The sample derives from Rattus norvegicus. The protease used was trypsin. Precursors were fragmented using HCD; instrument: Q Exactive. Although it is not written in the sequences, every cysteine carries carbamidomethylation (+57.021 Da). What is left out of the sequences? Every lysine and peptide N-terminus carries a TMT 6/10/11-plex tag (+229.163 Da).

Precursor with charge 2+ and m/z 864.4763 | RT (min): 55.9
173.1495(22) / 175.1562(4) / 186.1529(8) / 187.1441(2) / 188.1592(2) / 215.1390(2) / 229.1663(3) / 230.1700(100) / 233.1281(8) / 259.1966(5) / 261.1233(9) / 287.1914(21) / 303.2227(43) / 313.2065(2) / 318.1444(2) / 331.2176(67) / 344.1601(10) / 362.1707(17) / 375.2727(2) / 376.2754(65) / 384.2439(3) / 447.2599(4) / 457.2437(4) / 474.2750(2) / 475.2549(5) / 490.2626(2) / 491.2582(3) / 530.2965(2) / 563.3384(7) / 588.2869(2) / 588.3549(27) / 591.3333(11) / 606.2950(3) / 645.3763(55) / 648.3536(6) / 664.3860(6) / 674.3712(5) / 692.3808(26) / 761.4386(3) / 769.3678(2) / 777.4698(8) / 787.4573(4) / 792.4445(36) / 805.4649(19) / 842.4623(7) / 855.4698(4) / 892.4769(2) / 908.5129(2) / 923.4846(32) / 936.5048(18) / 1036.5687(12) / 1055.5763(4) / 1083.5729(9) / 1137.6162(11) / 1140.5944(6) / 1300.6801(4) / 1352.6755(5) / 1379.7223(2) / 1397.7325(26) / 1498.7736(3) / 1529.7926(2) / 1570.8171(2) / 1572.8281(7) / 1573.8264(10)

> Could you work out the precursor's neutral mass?
1726.938 Da. Working: subtract the proton mass 1.00728 from the m/z, then multiply by 2.

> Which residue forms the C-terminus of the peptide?
Lysine, i.e. K.

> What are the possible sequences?
TPYTIMFGPDK
Posterior probability: 99%
Next best: none

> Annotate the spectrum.
376.2754 y1; 588.3549 y3; 645.3763 y4; 792.4445 y5; 923.4846 y6; 1036.5687 y7; 1137.6162 y8; 1300.6801 y9; 1397.7325 y10; 331.2176 b1; 591.3333 b3; 692.3808 b4; 805.4649 b5; 936.5048 b6; 1083.5729 b7; 1140.5944 b8; 1352.6755 b10; 474.2750 y2-NH3; 1379.7223 y10-H2O; 674.3712 b4-H2O; 787.4573 b5-H2O; 303.2227 a1; 563.3384 a3; 664.3860 a4; 777.4698 a5; 908.5129 a6; 1055.5763 a7; 855.4698 prec-H2O^2; 187.1441 internal-TI-CO; 215.1390 internal-TI; 233.1281 internal-PY-CO; 261.1233 internal-PY; 344.1601 internal-PYT-H2O; 362.1707 internal-PYT; 475.2549 internal-PYTI; 606.2950 internal-PYTIM; 230.1700 whole tag

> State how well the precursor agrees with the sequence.
Expected m/z 864.4758; deviation +0.6 ppm.

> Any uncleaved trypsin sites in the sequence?
None were missed.